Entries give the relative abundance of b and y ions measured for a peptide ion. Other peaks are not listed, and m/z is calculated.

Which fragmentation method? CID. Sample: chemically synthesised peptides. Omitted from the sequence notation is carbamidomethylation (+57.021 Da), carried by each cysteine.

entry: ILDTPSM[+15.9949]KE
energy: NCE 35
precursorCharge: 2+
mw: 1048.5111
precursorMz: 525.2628
masses: [148.060, 227.175, 276.155, 304.141, 342.202, 354.665, 412.179, 423.191, 443.250, 451.736, 468.721, 510.223, 540.303, 607.276, 627.335, 708.323, 774.370, 823.350, 902.465, 936.434]
heights: [1, 26, 5, 1, 15, 3, 10, 2, 27, 15, 8, 11, 2, 43, 12, 28, 3, 100, 8, 8]
label: ["y1", "b2", "y2", "y5 2+", "b3", "y6 2+", "y7 2+", "y3", "b4", "b8 2+", "y8 2+", "y4", "b5", "y5", "b6", "y6", "b7", "y7", "b8", "y8"]

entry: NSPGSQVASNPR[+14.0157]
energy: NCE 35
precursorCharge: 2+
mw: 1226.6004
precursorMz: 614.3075
masses: [286.187, 400.230, 487.262, 513.770, 557.286, 558.299, 571.247, 657.368, 670.315, 741.353, 785.426, 828.385, 929.480, 942.428, 1026.533]
heights: [4, 2, 3, 100, 5, 7, 2, 4, 2, 1, 2, 1, 1, 3, 4]
label: ["y2", "y3", "y4", "y10 2+", "y11 2+", "y5", "b6", "y6", "b7", "b8", "y7", "b9", "y9", "b10", "y10"]

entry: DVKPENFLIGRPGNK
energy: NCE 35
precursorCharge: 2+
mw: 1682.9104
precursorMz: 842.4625
masses: [343.198, 415.230, 501.298, 558.320, 569.293, 571.331, 622.841, 628.353, 635.351, 671.367, 683.336, 712.388, 735.415, 741.437, 769.410, 784.949, 830.404, 854.521, 943.488, 1001.589, 1056.572, 1113.594, 1115.632, 1244.675, 1269.695, 1341.727, 1423.769]
heights: [1, 13, 2, 3, 3, 5, 1, 31, 1, 69, 2, 5, 47, 17, 16, 100, 4, 12, 3, 7, 11, 2, 11, 2, 19, 93, 2]
label: ["b3", "y4", "y9 2+", "y10 2+", "b5", "y5", "y11 2+", "y6", "b11 2+", "y12 2+", "b6", "b13 2+", "y13 2+", "y7", "b14 2+", "y14 2+", "b7", "y8", "b8", "y9", "b9", "b10", "y10", "y11", "b11", "y12", "b13"]

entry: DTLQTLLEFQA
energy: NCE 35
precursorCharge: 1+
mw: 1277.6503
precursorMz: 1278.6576
masses: [607.309, 672.356, 720.393, 785.440, 821.440, 914.483, 949.499, 1061.551, 1062.583, 1189.610]
heights: [3, 10, 2, 20, 3, 55, 3, 100, 7, 52]
label: ["y5", "b6", "y6", "b7", "y7", "b8", "y8", "b9", "y9", "b10"]

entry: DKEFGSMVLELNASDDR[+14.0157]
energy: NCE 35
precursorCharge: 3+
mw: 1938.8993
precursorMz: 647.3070
masses: [189.135, 244.129, 260.624, 304.162, 346.154, 373.172, 402.696, 419.188, 447.705, 467.217, 504.247, 506.221, 520.240, 523.759, 568.768, 573.293, 577.262, 625.310, 638.814, 664.294, 682.332, 691.301, 710.840, 717.850, 761.366, 784.375, 795.334, 804.385, 818.880, 848.896, 876.393, 894.403, 912.943, 933.427, 1007.487, 1046.511, 1136.529, 1249.613]
heights: [7, 2, 1, 33, 4, 3, 9, 18, 7, 3, 14, 62, 4, 14, 31, 8, 100, 82, 24, 7, 26, 56, 6, 42, 15, 5, 10, 19, 8, 4, 27, 21, 4, 14, 12, 11, 14, 4]
label: ["y1", "b2", "b4 2+", "y2", "y6 2+", "b3", "y7 2+", "y3", "b8 2+", "y8 2+", "b9 2+", "y4", "b4", "y9 2+", "b10 2+", "y10 2+", "b5", "b11 2+", "y11 2+", "b6", "y12 2+", "y6", "y13 2+", "b13 2+", "b14 2+", "y14 2+", "b7", "y7", "b15 2+", "y15 2+", "b16 2+", "b8", "y16 2+", "y8", "b9", "y9", "b10", "b11"]

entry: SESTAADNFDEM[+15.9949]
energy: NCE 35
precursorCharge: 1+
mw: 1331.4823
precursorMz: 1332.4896
masses: [410.123, 476.199, 547.236, 557.191, 662.263, 671.234, 776.306, 786.261, 857.298, 923.374, 928.335, 1029.383, 1038.401, 1116.415, 1167.444, 1245.458]
heights: [9, 3, 7, 10, 9, 50, 11, 42, 58, 69, 37, 31, 68, 84, 100, 2]
label: ["y3", "b5", "b6", "y4", "b7", "y5", "b8", "y6", "y7", "b9", "y8", "y9", "b10", "y10", "b11", "y11"]

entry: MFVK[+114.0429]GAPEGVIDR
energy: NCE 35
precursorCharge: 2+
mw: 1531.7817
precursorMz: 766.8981
masses: [279.116, 290.146, 378.185, 403.230, 502.298, 559.320, 578.309, 620.322, 627.844, 677.344, 679.842, 688.362, 701.378, 748.381, 785.415, 845.434, 856.452, 913.474, 974.476, 1031.498, 1130.566, 1155.612, 1243.650, 1254.680, 1358.677]
heights: [8, 3, 8, 12, 3, 14, 39, 32, 53, 10, 5, 3, 8, 53, 91, 1, 17, 100, 8, 1, 11, 14, 5, 4, 4]
label: ["b2", "y2", "b3", "y3", "y4", "y5", "y10 2+", "b4", "y11 2+", "b5", "b12 2+", "y6", "y12 2+", "b6", "y7", "b7", "y8", "y9", "b8", "b9", "b10", "y10", "b11", "y11", "b12"]

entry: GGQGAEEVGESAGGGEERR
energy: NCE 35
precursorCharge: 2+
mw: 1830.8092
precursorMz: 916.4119
masses: [300.130, 331.220, 371.167, 459.723, 460.263, 500.210, 524.244, 552.755, 589.305, 602.289, 629.253, 646.327, 666.811, 703.348, 728.321, 731.332, 760.370, 766.850, 785.342, 795.361, 829.356, 831.407, 859.390, 887.901, 1001.417, 1047.481, 1072.454, 1104.503, 1129.476, 1186.497, 1203.571, 1243.519, 1332.614, 1372.561, 1461.656, 1501.604, 1657.705]
heights: [2, 36, 4, 8, 33, 3, 2, 8, 2, 88, 19, 6, 100, 7, 17, 10, 8, 35, 6, 42, 2, 12, 17, 8, 5, 19, 6, 19, 4, 40, 17, 1, 4, 14, 2, 18, 31]
label: ["b4", "y2", "b5", "y9 2+", "y3", "b6", "y10 2+", "y11 2+", "y4", "y12 2+", "b7", "y5", "y13 2+", "y6", "b8", "y14 2+", "y7", "y15 2+", "b9", "y16 2+", "b18 2+", "y8", "y17 2+", "y18 2+", "b11", "y10", "b12", "y11", "b13", "b14", "y12", "b15", "y13", "b16", "y14", "b17", "b18"]

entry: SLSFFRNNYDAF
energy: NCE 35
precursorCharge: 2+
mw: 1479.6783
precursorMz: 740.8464
masses: [237.123, 288.155, 352.150, 426.722, 435.224, 483.743, 515.214, 523.738, 565.275, 582.292, 597.272, 622.788, 629.257, 640.788, 658.307, 697.330, 852.436, 899.401, 966.479, 1046.469, 1129.542, 1193.537, 1244.569, 1280.569, 1315.607]
heights: [5, 2, 6, 1, 1, 1, 7, 2, 11, 7, 6, 23, 4, 33, 100, 6, 6, 12, 13, 13, 26, 6, 24, 10, 5]
label: ["y2", "b3", "y3", "b7 2+", "b4", "b8 2+", "y4", "y8 2+", "b9 2+", "b5", "y9 2+", "b10 2+", "y5", "y10 2+", "b11 2+", "y11 2+", "b7", "y7", "b8", "y8", "b9", "y9", "b10", "y10", "b11"]

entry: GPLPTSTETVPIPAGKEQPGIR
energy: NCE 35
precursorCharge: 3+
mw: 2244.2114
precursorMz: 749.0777
masses: [268.166, 442.277, 526.796, 631.864, 654.346, 681.399, 699.378, 731.922, 796.444, 846.968, 884.495, 890.484, 941.007, 983.504, 989.534, 1046.076, 1052.585, 1193.641, 1262.722]
heights: [2, 1, 7, 8, 9, 3, 2, 6, 6, 8, 1, 12, 7, 2, 100, 8, 4, 2, 2]
label: ["b3", "y4", "y10 2+", "y12 2+", "b7", "y13 2+", "y6", "y14 2+", "y15 2+", "y16 2+", "y8", "y17 2+", "y18 2+", "b10", "y19 2+", "y20 2+", "y10", "b12", "y12"]

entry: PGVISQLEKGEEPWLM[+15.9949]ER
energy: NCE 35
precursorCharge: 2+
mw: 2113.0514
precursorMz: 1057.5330
masses: [451.197, 564.281, 582.325, 695.409, 824.451, 847.413, 874.420, 930.962, 952.546, 976.456, 1009.007, 1009.568, 1105.498, 1138.610, 1162.520, 1267.653, 1290.615, 1419.657, 1532.741, 1550.785, 1663.869, 1747.832, 1939.947]
heights: [5, 11, 5, 11, 32, 74, 16, 16, 53, 37, 5, 11, 11, 37, 100, 84, 47, 32, 21, 11, 16, 16, 11]
label: ["y3", "y4", "b6", "b7", "b8", "y6", "y14 2+", "y15 2+", "b9", "y7", "y17 2+", "b10", "y8", "b11", "y9", "b12", "y10", "y11", "y12", "b14", "b15", "y14", "b17"]

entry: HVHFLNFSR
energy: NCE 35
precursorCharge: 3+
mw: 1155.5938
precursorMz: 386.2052
masses: [175.119, 187.600, 237.135, 261.135, 262.151, 317.677, 318.677, 374.194, 409.219, 448.232, 460.741, 510.275, 521.262, 523.262, 634.346, 636.346, 748.389, 783.415]
heights: [1, 2, 3, 28, 11, 33, 4, 46, 23, 4, 2, 7, 36, 100, 3, 13, 1, 2]
label: ["y1", "b3 2+", "b2", "b4 2+", "y2", "b5 2+", "y5 2+", "b3", "y3", "b7 2+", "y7 2+", "y8 2+", "b4", "y4", "b5", "y5", "b6", "y6"]

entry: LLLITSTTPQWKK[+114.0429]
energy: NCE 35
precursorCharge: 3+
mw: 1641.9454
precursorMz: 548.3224
masses: [227.175, 261.156, 288.169, 340.259, 389.251, 400.724, 451.248, 453.344, 501.772, 575.330, 595.812, 652.354, 691.906, 703.389, 708.896, 765.438, 800.441, 843.519]
heights: [19, 1, 1, 5, 1, 19, 4, 4, 2, 2, 22, 37, 4, 1, 100, 11, 6, 1]
label: ["b2", "y1", "y3 2+", "b3", "y2", "y5 2+", "y6 2+", "b4", "y7 2+", "y3", "y9 2+", "y10 2+", "b12 2+", "y4", "y11 2+", "y12 2+", "y5", "b8"]